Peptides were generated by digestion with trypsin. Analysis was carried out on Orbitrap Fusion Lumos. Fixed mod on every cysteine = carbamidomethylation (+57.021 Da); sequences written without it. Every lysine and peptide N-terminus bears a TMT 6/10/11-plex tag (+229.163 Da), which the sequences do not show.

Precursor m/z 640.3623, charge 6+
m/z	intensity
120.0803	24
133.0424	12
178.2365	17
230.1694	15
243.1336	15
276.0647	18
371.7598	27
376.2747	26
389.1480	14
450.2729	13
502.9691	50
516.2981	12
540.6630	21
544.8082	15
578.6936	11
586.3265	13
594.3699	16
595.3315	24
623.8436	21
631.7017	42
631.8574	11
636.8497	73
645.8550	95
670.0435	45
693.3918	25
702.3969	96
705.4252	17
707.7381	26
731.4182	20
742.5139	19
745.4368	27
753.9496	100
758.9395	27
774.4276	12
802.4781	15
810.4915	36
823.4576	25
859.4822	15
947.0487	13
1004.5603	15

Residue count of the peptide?
It contains 29 residues.

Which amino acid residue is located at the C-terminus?
Arginine (R).

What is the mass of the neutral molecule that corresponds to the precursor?
3836.130 Da, where the mass equals 6 times (m/z − 1.00728).

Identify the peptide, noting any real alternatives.
KDGNASGTTLLEALDCILPPTRPTDKPLR 0.99

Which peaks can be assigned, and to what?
{"y11++": 753.9496, "b10++": 702.3969, "b9++": 645.8550, "b9-H2O++": 636.8497, "y11+++": 502.9691, "y15+++": 670.0435, "y14+++": 631.7017, "y12++": 810.4915, "y4++": 371.7598, "b11++": 758.9395, "y11-NH3++": 745.4368, "y16+++": 707.7381, "b10-H2O++": 693.3918, "b12++": 823.4576, "b8++": 595.3315, "y12+++": 540.6630, "y17+++": 731.4182, "y4": 742.5139, "int(DC)": 276.0647, "y10++": 705.4252, "int(LE)": 243.1336, "intact tag": 230.1694, "y15++": 1004.5603, "b7++": 544.8082, "int(LDC)": 389.1480, "b8-H2O++": 586.3265, "y14++": 947.0487, "y18+++": 774.4276, "b6++": 516.2981, "imm. C(cam)": 133.0424}

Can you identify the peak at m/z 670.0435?
m/z 670.0435 is due to y15+++, that is, the last 15 residues (DCILPPTRPTDKPLR), charge 3+.